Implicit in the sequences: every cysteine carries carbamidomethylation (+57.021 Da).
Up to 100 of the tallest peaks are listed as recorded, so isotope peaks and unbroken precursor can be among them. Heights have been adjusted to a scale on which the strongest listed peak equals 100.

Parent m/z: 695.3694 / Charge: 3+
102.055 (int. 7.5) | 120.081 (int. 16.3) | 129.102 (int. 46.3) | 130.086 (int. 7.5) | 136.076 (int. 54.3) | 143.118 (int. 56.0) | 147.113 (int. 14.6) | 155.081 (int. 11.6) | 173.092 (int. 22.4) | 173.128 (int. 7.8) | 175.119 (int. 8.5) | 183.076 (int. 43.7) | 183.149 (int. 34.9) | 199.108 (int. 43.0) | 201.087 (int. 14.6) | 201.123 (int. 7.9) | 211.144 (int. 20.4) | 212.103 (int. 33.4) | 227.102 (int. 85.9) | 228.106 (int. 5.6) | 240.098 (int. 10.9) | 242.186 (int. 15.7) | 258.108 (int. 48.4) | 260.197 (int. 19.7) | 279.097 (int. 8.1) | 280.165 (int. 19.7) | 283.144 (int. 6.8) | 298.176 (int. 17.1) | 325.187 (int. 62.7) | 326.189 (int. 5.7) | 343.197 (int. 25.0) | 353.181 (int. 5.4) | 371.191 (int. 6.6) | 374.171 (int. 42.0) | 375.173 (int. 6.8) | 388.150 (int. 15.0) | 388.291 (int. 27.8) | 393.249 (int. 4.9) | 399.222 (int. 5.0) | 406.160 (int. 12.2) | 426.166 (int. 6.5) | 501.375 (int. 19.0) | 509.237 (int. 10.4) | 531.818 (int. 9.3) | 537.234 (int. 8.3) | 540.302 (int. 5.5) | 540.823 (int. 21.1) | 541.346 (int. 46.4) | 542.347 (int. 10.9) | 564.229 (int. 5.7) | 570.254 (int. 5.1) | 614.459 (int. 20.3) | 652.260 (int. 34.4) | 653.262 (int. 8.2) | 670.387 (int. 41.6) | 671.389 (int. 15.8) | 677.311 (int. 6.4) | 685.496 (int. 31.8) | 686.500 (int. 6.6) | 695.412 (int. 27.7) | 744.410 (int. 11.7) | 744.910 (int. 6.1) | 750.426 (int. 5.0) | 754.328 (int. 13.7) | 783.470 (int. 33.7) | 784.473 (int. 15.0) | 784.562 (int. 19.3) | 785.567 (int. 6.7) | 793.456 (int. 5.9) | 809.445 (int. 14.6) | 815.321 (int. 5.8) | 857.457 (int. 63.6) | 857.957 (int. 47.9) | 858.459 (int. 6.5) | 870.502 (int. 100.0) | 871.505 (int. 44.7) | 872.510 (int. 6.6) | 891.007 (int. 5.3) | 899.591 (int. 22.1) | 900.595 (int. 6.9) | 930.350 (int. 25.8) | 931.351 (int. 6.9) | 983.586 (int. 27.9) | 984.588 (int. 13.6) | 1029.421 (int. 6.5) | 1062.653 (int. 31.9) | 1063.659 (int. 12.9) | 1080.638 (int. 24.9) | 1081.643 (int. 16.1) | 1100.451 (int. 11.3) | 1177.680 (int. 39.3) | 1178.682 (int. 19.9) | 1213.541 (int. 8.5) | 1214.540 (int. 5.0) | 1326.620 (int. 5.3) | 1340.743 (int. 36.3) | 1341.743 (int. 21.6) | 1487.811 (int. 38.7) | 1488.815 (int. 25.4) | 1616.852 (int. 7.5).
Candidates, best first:
1. EAGIPEFYDYDVALIKLK [confident, 99%]
Modifications: none; Chemical formula: C99H150N20O29; Calculated mass: 2083.0878 Da; Error: -0.7 ppm; Matched intensity: 48%; Backbone bonds with an ion: 16 of 17; From protein: Complement factor B (CFB, P00751); Protein positions: 566-583
Annotated peaks: 102.055 is a1 | 120.081 is imm(F) | 129.102 is y1-H2O | 130.086 is y1-NH3 | 136.076 is imm(Y) | 147.113 is y1 | 173.092 is a2 | 183.076 is b2-H2O | 201.087 is b2 | 240.098 is b3-H2O | 242.186 is y2-H2O | 258.108 is b3 | 260.197 is y2 | 343.197 is a4 | 353.181 is b4-H2O | 371.191 is b4 | 374.171 is internal PEF | 375.173 is internal PEF M+1 | 388.291 is y3 | 399.222 is internal DVAL | 426.166 is internal FYD | 501.375 is y4 | 537.234 is internal PEFY | 614.459 is y5 | 652.260 is internal PEFYD | 653.262 is internal PEFYD M+1 | 685.496 is y6 | 686.500 is y6 M+1 | 744.410 is y12^2 | 744.910 is y12^2 M+1 | 784.562 is y7 | 785.567 is y7 M+1 | 815.321 is internal PEFYDY | 857.457 is y14^2 | 857.957 is y14^2 M+1 | 858.459 is y14^2 M+2 | 899.591 is y8 | 900.595 is y8 M+1 | 1062.653 is y9 | 1063.659 is y9 M+1 | 1177.680 is y10 | 1178.682 is y10 M+1 | 1340.743 is y11 | 1341.743 is y11 M+1 | 1487.811 is y12 | 1488.815 is y12 M+1 | 1616.852 is y13

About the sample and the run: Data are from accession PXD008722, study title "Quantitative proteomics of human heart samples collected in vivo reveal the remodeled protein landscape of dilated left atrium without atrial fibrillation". The sample comes from Homo sapiens. Recorded for this sample: material: right atrium biopsy; clinical group: mitral valve regurgitation; fraction: 1. Proteins were cut into peptides with trypsin. Instrument used: Q Exactive. Fragmentation used: HCD.